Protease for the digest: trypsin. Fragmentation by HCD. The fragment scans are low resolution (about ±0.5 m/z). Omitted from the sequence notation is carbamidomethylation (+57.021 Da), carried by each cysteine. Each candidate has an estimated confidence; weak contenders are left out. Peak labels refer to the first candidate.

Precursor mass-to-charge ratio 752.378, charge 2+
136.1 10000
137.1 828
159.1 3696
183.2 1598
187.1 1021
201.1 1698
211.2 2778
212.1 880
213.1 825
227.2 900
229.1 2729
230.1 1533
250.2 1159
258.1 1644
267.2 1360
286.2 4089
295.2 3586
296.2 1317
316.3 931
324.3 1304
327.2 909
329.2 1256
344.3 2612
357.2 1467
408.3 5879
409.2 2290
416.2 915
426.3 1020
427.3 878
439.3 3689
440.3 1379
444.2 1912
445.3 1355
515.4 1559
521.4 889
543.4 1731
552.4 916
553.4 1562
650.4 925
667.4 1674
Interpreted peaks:
imm Y: 136.1
imm W: 159.1
a(2): 201.1
b(2)-18: 211.2
b(2): 229.1
a(3): 258.1
b(3): 286.2
y(2): 295.2
a(4): 329.2
b(4): 357.2
y(3): 409.2
a(5): 515.4
b(5): 543.4
Candidate: VEGAWPLIDNNYL
Estimated probability: 95%
Lower-ranked matches: VEGAWPLLDNNYL, 5%
Mods: none
Chemical formula: C70H102N16O21
Matched intensity: 49%
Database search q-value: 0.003
Neutral mass: 1502.741 Da
Stretches of unproven order: V1-E2, P6-N10, Y12-L13